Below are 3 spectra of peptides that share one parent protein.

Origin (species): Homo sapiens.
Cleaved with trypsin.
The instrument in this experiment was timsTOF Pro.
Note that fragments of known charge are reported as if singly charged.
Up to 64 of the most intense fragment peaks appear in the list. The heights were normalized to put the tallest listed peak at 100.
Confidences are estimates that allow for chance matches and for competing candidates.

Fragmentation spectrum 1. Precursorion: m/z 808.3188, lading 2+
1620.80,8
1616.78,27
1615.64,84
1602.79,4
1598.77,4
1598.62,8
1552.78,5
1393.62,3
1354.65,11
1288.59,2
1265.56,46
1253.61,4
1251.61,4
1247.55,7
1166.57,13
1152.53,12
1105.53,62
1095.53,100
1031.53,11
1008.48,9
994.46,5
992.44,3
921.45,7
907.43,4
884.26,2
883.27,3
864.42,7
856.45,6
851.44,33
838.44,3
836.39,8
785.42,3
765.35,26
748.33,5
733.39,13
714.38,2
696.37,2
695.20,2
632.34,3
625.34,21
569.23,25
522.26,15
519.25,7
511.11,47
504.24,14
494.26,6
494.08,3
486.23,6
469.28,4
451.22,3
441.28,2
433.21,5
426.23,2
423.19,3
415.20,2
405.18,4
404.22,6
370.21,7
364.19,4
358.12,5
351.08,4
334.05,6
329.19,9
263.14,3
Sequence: C(+119.00)QC(+57.02)PSGMTLDATGR, probability 90%
Marked peaks:
1615.64 → p
1105.53 → y11
511.11 → b3
1265.56 → y12
733.39 → y7
1008.48 → y10
921.45 → y9
864.42 → y8
519.25 → y5
1247.55 → y12-H2O
404.22 → y4
334.05 → b2-NH3
351.08 → b2
494.08 → b3-NH3
632.34 → y6
1393.62 → y13
883.27 → b7
695.20 → b5

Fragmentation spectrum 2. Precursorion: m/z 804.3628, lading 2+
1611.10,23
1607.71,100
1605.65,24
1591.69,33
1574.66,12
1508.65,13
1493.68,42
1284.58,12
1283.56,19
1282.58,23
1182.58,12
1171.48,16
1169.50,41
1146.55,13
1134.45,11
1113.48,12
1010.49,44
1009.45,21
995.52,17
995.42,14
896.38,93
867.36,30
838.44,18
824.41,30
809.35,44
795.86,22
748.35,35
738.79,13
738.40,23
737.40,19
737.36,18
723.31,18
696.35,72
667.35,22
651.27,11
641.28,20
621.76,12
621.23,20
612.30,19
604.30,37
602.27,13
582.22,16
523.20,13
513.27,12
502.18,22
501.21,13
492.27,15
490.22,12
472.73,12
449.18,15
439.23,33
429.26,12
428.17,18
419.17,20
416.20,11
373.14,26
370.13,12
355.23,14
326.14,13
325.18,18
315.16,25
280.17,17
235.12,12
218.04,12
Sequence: NPNIC(+57.02)LSGTC(+57.02)ENTK, probability 99%
Marked peaks:
1607.71 → p
896.38 → y8
809.35 → y7
1493.68 → y13
1169.50 → y10
439.23 → b4
1282.58 → y11
1009.45 → y9
325.18 → internal PNI
582.22 → b5-NH3
326.14 → b3
651.27 → y5

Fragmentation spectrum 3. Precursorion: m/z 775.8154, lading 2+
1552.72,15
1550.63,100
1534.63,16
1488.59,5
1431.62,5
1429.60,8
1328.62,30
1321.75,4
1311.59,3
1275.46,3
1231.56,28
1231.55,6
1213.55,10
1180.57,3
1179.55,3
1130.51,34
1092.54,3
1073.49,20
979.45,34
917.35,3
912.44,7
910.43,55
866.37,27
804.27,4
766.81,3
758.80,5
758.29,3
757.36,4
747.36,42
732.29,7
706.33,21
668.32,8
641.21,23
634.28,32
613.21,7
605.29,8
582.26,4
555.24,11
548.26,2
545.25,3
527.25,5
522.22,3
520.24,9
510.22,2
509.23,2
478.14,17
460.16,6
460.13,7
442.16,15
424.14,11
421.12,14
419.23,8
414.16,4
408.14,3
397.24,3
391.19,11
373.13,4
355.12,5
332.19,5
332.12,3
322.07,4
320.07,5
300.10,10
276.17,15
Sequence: C(+119.00)PTGYYLNEDTR, probability 90%
Marked peaks:
1550.63 → p
910.43 → y7
747.36 → y6
1130.51 → y9
634.28 → y5
1328.62 → y11
1231.56 → y10
641.21 → b5
1073.49 → y8
478.14 → b4
276.17 → y2
421.12 → b3
391.19 → y3
1213.55 → y10-H2O
520.24 → y4
613.21 → a5
460.13 → b4-H2O
320.07 → b2
804.27 → b6
582.26 → internal PTGYY
766.81 → p-H2O++
917.35 → b7
1311.59 → y11-NH3
1275.46 → b10

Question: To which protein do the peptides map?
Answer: Fibrillin-1 (FBN1, P35555).